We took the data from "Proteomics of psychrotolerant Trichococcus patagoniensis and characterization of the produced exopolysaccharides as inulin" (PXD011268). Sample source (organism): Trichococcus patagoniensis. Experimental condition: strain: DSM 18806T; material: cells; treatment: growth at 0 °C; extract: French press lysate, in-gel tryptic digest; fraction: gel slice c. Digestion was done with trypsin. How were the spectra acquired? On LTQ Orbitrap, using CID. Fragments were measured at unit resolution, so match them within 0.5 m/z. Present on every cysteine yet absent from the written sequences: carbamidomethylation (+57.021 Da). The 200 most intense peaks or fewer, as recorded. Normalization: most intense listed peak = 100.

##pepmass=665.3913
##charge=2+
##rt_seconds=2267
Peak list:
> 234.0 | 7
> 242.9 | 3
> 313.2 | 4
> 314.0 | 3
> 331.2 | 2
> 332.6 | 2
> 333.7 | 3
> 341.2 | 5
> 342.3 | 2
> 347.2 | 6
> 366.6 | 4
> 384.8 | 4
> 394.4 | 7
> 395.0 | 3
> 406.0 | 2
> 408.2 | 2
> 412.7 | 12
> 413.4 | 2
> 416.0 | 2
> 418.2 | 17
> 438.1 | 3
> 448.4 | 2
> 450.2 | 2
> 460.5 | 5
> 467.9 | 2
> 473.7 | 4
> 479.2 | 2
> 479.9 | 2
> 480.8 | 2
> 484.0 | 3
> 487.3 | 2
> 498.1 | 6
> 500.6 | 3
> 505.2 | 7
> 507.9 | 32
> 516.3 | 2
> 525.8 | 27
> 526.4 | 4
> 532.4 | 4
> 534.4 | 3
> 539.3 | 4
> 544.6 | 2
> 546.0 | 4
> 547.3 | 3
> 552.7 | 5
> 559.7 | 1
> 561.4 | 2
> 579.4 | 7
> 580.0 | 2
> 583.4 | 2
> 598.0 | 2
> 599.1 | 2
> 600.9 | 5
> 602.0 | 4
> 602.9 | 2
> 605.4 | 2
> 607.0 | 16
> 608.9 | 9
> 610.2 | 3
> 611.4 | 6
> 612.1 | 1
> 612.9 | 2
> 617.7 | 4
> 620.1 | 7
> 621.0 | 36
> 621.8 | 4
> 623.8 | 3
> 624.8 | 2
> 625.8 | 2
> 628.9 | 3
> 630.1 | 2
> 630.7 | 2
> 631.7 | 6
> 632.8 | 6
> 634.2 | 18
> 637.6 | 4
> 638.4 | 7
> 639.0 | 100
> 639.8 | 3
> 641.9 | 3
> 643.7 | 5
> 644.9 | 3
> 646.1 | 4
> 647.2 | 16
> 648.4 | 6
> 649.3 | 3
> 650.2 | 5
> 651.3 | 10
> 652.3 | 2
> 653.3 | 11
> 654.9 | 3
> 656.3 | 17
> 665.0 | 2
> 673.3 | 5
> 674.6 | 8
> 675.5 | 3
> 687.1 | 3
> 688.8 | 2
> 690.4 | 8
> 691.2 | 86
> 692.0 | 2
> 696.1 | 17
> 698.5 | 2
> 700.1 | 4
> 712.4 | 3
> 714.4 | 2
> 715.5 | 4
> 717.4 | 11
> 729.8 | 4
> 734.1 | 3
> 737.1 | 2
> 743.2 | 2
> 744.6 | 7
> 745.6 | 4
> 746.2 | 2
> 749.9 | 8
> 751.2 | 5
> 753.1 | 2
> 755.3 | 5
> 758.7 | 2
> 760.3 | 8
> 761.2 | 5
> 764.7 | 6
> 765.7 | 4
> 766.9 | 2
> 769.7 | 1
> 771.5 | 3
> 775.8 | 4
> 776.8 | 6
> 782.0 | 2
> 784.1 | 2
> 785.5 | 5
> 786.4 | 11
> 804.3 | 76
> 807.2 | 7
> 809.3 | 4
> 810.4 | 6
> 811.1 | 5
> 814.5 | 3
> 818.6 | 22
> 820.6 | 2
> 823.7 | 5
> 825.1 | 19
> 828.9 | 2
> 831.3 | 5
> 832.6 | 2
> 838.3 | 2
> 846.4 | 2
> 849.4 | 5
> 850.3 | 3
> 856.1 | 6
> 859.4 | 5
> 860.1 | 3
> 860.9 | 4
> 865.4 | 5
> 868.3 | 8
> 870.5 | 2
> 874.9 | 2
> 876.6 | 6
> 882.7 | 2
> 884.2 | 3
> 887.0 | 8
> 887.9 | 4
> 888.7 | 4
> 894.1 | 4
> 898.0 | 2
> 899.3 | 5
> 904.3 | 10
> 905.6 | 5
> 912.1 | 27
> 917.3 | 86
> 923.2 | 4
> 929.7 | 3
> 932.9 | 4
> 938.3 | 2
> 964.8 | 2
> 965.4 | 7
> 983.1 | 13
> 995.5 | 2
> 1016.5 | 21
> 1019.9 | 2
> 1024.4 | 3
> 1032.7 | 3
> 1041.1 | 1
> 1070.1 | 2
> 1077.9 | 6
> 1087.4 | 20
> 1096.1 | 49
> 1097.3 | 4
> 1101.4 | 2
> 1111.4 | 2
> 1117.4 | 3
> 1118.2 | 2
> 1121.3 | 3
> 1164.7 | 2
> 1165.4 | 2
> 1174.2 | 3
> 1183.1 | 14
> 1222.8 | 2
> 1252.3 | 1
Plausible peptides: {"ELAVILGESALSK": 0.99}
Elemental formula: C59H104N14O20
Monoisotopic mass: 1328.7551 Da
Explained intensity: 40%
Bond coverage: 10 of 12
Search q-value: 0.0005
From protein: V-type ATP synthase beta chain (atpB, A0A2T5IRH0)
Protein's organism: Trichococcus patagoniensis
Observed mass: 1328.768 Da
Annotation: 639.0: b6, 691.2: y7, 917.3: y9, 804.3: y8, 912.1: b9, 1016.5: y10, 1087.4: y11, 825.1: b8, 634.2: y6, 418.2: y4, 656.3: prec-H2O++, 696.1: b7, 983.1: b10, 505.2: y5, 807.2: b8-H2O, 234.0: y2, 498.1: a5, 347.2: y3, 899.3: y9-H2O, 242.9: b2, 395.0: b4-H2O, 692.0: y7 isotope